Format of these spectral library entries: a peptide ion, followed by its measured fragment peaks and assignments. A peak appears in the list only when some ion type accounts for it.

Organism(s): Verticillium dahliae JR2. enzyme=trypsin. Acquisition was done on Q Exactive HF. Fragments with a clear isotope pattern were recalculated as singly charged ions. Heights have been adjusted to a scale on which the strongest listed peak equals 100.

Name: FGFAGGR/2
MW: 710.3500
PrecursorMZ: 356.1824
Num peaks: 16
120.081 100 immonium F
158.092 4 y1-NH3
175.119 7 y1
177.103 9 a2
191.117 3 internal FA-CO
205.097 11 b2
215.113 1 y2-NH3
219.113 1 internal FA
254.138 1 y5++
272.135 3 y3-NH3
289.162 12 y3
343.172 3 y4-NH3
352.164 1 b3
360.199 28 y4
507.267 14 y5
564.288 30 y6
Assignment confidence: very high, 98%